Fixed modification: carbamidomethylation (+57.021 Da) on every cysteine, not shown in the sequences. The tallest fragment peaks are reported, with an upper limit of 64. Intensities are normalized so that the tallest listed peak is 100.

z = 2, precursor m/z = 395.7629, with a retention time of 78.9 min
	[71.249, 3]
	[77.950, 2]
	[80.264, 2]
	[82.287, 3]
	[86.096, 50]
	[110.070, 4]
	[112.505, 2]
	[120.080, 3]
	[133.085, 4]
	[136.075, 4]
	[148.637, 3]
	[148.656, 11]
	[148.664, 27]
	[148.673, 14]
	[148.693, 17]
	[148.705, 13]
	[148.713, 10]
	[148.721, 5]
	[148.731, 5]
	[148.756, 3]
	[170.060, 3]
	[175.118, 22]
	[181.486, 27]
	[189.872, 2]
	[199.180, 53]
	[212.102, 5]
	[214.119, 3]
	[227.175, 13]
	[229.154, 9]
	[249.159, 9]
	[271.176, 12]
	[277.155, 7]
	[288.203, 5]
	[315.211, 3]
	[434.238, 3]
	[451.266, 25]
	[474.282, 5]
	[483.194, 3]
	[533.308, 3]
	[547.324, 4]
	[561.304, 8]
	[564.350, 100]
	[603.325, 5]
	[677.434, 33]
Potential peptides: no peptide assigned

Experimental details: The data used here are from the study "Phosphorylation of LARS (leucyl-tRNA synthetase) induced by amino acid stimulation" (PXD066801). Origin (species): Homo sapiens. The study asks which post-translational modifications leucyl-tRNA synthetase (LARS) acquires when cells are stimulated with amino acids, linked to its lysosomal, mTORC1-activating role. FLAG-tagged LARS expressed in HEK293T cells was affinity-purified after 24 h amino acid starvation or after 1 h amino acid restimulation, and the LARS gel band was analysed for phosphorylation. Sample conditions: strain: HEK293T; material: cells; genotype: overexpression of FLAG-tagged LARS; extract: anti-FLAG affinity purification, in-gel digest of LARS band. Digestion was done with trypsin. Note that the instrument was Orbitrap Eclipse.